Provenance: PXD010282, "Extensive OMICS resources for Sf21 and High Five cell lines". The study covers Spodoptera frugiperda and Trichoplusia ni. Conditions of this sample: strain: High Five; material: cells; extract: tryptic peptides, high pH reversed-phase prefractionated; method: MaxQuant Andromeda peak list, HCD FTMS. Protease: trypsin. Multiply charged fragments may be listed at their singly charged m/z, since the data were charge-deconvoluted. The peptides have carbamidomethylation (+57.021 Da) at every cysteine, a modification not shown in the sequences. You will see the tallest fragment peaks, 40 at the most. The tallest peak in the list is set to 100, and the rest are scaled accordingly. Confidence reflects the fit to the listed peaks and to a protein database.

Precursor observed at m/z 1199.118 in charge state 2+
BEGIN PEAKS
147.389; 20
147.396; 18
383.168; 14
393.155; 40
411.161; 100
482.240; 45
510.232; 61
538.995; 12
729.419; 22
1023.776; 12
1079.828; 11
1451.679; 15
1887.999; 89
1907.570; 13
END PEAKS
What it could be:
1. ESGHVPIILTGDFNSTPDSAVIK, weak, 60%
Neutral mass: 2396.221 Da
Fragment annotation: 411.161 -> b4, 1887.999 -> y18, 510.232 -> b5, 393.155 -> b4-H2O, 729.419 -> y7, 1451.679 -> y14, 383.168 -> a4